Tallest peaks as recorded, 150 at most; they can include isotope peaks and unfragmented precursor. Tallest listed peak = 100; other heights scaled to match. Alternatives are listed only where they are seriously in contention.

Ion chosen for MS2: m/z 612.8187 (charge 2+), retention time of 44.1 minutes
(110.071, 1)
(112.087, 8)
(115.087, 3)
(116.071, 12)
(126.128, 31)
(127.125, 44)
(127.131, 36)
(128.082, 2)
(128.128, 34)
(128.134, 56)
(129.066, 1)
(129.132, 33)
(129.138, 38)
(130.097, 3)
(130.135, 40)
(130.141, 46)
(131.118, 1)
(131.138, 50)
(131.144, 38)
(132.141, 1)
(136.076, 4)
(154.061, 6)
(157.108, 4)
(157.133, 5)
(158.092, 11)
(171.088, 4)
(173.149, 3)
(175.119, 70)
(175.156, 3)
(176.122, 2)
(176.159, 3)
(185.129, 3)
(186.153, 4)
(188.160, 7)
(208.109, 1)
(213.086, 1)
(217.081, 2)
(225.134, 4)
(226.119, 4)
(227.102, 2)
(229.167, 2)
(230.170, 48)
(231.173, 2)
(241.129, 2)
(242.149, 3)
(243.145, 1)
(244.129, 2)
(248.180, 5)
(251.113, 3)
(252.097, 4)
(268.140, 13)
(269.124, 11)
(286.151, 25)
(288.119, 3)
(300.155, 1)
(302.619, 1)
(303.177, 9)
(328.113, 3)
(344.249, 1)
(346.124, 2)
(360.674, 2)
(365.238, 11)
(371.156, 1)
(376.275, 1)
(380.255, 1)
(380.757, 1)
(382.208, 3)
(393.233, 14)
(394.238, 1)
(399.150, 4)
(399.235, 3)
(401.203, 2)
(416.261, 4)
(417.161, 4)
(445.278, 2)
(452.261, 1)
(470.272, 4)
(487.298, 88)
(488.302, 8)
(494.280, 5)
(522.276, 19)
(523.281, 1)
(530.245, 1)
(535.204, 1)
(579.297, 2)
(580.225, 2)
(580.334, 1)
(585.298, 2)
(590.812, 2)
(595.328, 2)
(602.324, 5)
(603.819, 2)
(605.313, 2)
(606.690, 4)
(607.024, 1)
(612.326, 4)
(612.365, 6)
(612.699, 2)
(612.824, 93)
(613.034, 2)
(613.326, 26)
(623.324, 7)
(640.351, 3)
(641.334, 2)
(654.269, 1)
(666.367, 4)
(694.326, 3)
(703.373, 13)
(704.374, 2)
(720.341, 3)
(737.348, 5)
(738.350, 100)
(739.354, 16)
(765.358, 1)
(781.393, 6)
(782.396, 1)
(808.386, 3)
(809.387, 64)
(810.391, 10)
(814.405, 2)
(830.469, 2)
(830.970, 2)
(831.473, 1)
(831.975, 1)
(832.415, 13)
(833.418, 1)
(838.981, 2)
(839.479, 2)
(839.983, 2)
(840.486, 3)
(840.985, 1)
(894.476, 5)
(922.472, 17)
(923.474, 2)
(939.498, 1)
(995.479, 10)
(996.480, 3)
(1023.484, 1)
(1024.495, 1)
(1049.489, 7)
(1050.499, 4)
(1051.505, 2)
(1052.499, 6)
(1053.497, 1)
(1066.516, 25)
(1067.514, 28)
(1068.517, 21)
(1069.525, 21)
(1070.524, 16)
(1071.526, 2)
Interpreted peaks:
175.119  y_1
303.177  y_2
416.261  y_3
487.298  y_4
602.324  y_5
703.373  y_6
832.415  y_7
393.233  b_1
522.276  b_2
623.324  b_3
738.350  b_4
809.387  b_5
922.472  b_6
157.108  y_1-H2O
158.092  y_1-NH3
286.151  y_2-NH3
399.235  y_3-NH3
470.272  y_4-NH3
585.298  y_5-NH3
814.405  y_7-H2O
605.313  b_3-H2O
720.341  b_4-H2O
365.238  a_1
494.280  a_2
595.328  a_3
781.393  a_5
894.476  a_6
603.819  precursor-H2O²⁺
612.824  precursor²⁺
157.133  internal-AI-CO
185.129  internal-AI
217.081  internal-TD
242.149  internal-IQ
288.119  internal-TDA
300.155  internal-DAI
328.113  internal-ETD-H2O
346.124  internal-ETD
401.203  internal-TDAI
417.161  internal-ETDA
112.087  immonium R-NH3
136.076  immonium Y
230.170  tag ion
126.128  reporter ion
127.125  reporter ion
127.131  reporter ion
128.128  reporter ion
128.134  reporter ion
129.132  reporter ion
129.138  reporter ion
130.135  reporter ion
130.141  reporter ion
131.138  reporter ion
131.144  reporter ion
132.141  reporter ion isotope
176.122  y_1 isotope
231.173  tag ion isotope
394.238  b_1 isotope
488.302  y_4 isotope
523.281  b_2 isotope
613.326  precursor²⁺ isotope
704.374  y_6 isotope
739.354  b_4 isotope
782.396  a_5 isotope
810.391  b_5 isotope
833.418  y_7 isotope
923.474  b_6 isotope
Putative peptide: [+229.1629]-YETDAIQR (prob. 0.99)
Formula: C50[13C]4H86N13[15N]O18
Calculated monoisotopic mass: 1223.6349 Da
Mass error: -9.8 ppm
Intensity explained: 78%
Bonds covered: 7 of 7
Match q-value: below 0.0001
Measured neutral mass: 1223.623 Da
Order taken from the database: none

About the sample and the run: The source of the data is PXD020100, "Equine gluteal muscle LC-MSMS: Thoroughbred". The sample derives from Equus caballus. The study asks which muscle proteins and pathways underlie susceptibility to recurrent exertional rhabdomyolysis in Thoroughbred racehorses. Gluteus medius biopsies from race-trained mares taken after exercise were compared between healthy controls and RER-susceptible horses (between episodes) by TMT-labelled quantitative proteomics; dantrolene-treated susceptible horses were studied by RNA-seq. The single deposited run is a merged TMT11 multiplex containing all samples. Recorded for this sample: strain: Thoroughbred; material: gluteus medius muscle; mixed groups: 5 RER-susceptible and 5 control horses in one TMT11 multiplex. Proteins were subjected to digestion with trypsin. Instrument used: Q Exactive HF.